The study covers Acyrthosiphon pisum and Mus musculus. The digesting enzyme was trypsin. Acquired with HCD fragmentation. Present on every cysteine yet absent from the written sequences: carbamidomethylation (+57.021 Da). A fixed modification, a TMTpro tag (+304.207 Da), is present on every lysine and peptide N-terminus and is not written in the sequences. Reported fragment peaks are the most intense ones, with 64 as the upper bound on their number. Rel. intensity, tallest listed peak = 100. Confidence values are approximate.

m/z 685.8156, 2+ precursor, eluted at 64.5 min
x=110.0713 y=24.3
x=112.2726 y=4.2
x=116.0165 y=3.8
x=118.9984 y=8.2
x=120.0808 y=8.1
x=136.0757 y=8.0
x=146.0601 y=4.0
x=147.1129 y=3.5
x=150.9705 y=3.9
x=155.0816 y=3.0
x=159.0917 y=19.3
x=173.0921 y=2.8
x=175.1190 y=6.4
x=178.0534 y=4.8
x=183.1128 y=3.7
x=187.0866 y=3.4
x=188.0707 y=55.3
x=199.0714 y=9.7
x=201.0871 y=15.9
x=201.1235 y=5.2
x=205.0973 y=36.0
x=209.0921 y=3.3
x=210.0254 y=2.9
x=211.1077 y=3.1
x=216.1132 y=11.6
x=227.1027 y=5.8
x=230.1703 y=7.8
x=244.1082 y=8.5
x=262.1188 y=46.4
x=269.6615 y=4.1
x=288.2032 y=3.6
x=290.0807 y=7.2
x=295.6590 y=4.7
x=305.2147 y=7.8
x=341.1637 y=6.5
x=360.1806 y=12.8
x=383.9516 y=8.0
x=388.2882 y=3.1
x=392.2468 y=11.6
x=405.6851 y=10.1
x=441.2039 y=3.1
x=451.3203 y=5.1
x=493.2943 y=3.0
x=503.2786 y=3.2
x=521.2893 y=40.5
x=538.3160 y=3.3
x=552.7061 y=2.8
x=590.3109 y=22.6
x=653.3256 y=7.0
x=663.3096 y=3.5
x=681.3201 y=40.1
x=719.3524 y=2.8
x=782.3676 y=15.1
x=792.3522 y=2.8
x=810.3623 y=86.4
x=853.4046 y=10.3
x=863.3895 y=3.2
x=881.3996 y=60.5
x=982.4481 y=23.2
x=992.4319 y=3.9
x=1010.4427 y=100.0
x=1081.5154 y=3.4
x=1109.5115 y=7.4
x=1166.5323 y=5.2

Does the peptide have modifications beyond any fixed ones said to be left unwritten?
No reportable modification.

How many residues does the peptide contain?
9 residues.

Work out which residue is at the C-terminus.
Residue: tryptophan (W).

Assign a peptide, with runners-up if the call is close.
SECEAEVGW - 99%

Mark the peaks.
immonium W = 159.09, internal EA-CO = 173.09, y1-H2O+ = 187.09, internal EA = 201.09, y1+ = 205.10, y2-H2O+ = 244.11, y2+ = 262.12, internal EC = 290.08, intact tag = 305.21, b1+ = 392.25, a2+ = 493.29, b2-H2O+ = 503.28, b2+ = 521.29, a3+ = 653.33, b3-H2O+ = 663.31, b3+ = 681.32, a4+ = 782.37, b4-H2O+ = 792.35, b4+ = 810.36, a5+ = 853.40, b5-H2O+ = 863.39, b5+ = 881.40, a6+ = 982.45, b6-H2O+ = 992.43, b6+ = 1010.44, a7+ = 1081.52, b7+ = 1109.51, b8+ = 1166.53

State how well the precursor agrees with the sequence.
The m/z should be 685.8145 in theory, so the error is +1.6 ppm.